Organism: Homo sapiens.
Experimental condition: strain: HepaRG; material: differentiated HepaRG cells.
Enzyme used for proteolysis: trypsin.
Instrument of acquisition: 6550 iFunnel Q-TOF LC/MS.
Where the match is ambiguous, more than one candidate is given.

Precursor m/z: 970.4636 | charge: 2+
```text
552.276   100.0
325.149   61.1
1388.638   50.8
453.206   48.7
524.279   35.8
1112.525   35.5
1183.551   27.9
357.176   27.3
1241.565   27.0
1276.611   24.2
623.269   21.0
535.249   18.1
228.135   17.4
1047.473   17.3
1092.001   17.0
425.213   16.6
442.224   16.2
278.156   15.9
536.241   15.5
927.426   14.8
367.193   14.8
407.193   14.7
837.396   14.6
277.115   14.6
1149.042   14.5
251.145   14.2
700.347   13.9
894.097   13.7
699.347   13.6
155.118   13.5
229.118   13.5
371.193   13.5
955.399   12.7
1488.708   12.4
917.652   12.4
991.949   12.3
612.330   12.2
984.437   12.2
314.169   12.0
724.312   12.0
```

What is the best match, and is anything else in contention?
(pyro)-QNVQVFEFQLTSEEMK
Confidence: fairly high

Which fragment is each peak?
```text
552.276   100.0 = b5+
325.149   61.1 = b3+
1388.638   50.8 = y11+
453.206   48.7 = b4+
524.279   35.8 = a5+
1112.525   35.5 = y9+
1183.551   27.9 = ?
357.176   27.3 = ?
1241.565   27.0 = y10+
1276.611   24.2 = ?
623.269   21.0 = y5+
535.249   18.1 = b5-NH3+
228.135   17.4 = int. VQ
1047.473   17.3 = ?
1092.001   17.0 = ?
425.213   16.6 = a4+
442.224   16.2 = ?
278.156   15.9 = y2+
536.241   15.5 = y4+
927.426   14.8 = ?
367.193   14.8 = ?
407.193   14.7 = y3+
837.396   14.6 = y7+
277.115   14.6 = int. FE
1149.042   14.5 = ?
251.145   14.2 = ?
700.347   13.9 = ?
894.097   13.7 = ?
699.347   13.6 = b6+
155.118   13.5 = ?
229.118   13.5 = ?
371.193   13.5 = ?
955.399   12.7 = ?
1488.708   12.4 = ?
917.652   12.4 = ?
991.949   12.3 = ?
612.330   12.2 = ?
984.437   12.2 = ?
314.169   12.0 = ?
724.312   12.0 = y6+
```

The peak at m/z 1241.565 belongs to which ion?
At m/z 1241.565: y10+, corresponding to the last 10 residues (EFQLTSEEMK), charge 1+.

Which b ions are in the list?
b3, b4, b5 and b6.

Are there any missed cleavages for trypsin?
No missed cleavages.

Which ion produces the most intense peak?
The peak at m/z 552.276 comes from b5+, that is, the first 5 residues (QNVQV), charge 1+.